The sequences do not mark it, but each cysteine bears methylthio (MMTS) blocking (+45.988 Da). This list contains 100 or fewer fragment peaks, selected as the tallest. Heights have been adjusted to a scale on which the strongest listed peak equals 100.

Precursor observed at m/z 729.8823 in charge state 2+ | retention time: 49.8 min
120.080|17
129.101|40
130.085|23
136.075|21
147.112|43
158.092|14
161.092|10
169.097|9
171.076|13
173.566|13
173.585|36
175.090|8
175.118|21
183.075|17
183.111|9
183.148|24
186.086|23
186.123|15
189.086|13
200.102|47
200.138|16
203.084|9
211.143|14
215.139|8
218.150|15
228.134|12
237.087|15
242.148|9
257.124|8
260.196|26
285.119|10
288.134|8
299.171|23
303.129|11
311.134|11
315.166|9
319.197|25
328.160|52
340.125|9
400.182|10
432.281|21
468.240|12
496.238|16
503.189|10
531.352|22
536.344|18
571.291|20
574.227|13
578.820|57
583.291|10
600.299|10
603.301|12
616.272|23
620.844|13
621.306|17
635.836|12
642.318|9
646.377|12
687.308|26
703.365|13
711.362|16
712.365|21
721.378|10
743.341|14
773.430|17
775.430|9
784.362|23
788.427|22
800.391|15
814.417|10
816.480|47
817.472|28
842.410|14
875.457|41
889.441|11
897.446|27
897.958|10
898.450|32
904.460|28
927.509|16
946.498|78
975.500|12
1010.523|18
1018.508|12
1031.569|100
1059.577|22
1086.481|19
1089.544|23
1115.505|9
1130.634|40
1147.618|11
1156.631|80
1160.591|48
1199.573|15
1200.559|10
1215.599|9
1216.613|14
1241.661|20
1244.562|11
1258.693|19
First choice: TSNPLASHDYILK
Assignment confidence: firm
Other possibilities: -
Modified residues: none
Molecular formula: C65H103N17O21
Calculated mass: 1457.7514 Da
Precursor error: -1.0 ppm
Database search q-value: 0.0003
Termini: one end was not made by the enzyme
Peaks accounted for: 147.112 is y1+; 260.196 is y2+; 536.344 is y4+; 788.427 is y6+; 875.457 is y7+; 946.498 is y8+; 1059.577 is y9+; 1156.631 is y10+; 578.820 is y10++; 635.836 is y11++; 189.086 is b2+; 303.129 is b3+; 400.182 is b4+; 1086.481 is b10+; 1199.573 is b11+; 129.101 is y1-H2O+; 130.085 is y1-NH3+; 171.076 is b2-H2O+; 285.119 is b3-H2O+; 496.238 is b5-NH3+; 161.092 is a2+; 340.125 is internal SHD; 503.189 is internal SHDY; 136.075 is imm. Y

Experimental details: Sample origin: Mus musculus. Conditions of this sample: material: lacrimal gland; strain: NOR/LtJ (NOD-derived); health: Sjögren's disease model (dry eye); time: 38 weeks of age; extract: urea lysate, S-Trap tryptic digest. The protein sample was treated with trypsin for digestion. Instrument = Orbitrap Fusion ETD; fragmentation = HCD.